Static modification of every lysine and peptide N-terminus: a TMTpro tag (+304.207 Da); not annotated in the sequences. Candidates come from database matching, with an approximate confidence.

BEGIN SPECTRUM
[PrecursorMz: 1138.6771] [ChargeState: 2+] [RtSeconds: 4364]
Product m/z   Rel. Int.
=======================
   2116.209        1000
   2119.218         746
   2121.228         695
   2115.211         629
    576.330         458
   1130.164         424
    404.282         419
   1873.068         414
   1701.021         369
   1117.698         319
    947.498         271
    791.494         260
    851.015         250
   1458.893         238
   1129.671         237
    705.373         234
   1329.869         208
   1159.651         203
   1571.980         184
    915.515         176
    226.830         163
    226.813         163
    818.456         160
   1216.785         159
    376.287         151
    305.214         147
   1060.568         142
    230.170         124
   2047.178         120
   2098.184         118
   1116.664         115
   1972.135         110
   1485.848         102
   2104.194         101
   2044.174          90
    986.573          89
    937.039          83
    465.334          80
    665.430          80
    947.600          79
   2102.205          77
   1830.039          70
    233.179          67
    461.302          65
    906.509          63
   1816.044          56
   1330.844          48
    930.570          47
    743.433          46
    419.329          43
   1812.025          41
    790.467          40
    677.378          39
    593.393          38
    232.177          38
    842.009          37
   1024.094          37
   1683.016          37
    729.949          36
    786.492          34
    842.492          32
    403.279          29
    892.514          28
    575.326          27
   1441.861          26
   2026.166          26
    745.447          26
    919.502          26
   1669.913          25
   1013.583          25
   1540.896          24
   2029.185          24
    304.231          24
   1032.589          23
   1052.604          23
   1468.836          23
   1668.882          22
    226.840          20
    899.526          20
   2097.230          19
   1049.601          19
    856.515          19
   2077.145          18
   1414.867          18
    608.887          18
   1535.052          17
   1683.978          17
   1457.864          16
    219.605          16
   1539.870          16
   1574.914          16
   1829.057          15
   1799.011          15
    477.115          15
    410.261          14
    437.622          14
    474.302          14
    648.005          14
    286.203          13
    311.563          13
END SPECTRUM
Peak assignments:
576.330  b3
1130.164  prec-NH3²⁺
404.282  b1
1873.068  y14
1701.021  y12
947.498  b6
851.015  y12²⁺
1458.893  y10
1129.671  prec-H2O²⁺
705.373  b4
1571.980  y11
818.456  b5
376.287  a1
305.214  cleaved tag
937.039  y14²⁺
665.430  y9²⁺
461.302  b2
1816.044  y13
790.467  a5
677.378  a4
842.009  y12-H2O²⁺
1683.016  y12-H2O
729.949  y10²⁺
786.492  y11²⁺
1441.861  y10-NH3
919.502  a6
899.526  y13-H2O²⁺
608.887  y8²⁺
1799.011  y13-NH3
Putative peptide: VGDEIEIIGIRPTQK
Certainty: 99%
Matched intensity: 38%
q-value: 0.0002
Organism: Bdellovibrio bacteriovorus
Measured neutral mass: 2275.340 Da

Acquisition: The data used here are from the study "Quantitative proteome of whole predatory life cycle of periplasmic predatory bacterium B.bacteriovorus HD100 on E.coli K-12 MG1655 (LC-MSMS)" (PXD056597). Sample: Bdellovibrio bacteriovorus HD100. Experimental condition: strain: HD100 and K-12 MG1655; material: cell pellet; genotype: wild type; medium: Ca/HEPES buffer. Protease for the digest: trypsin. Instrument used: Orbitrap Fusion Lumos.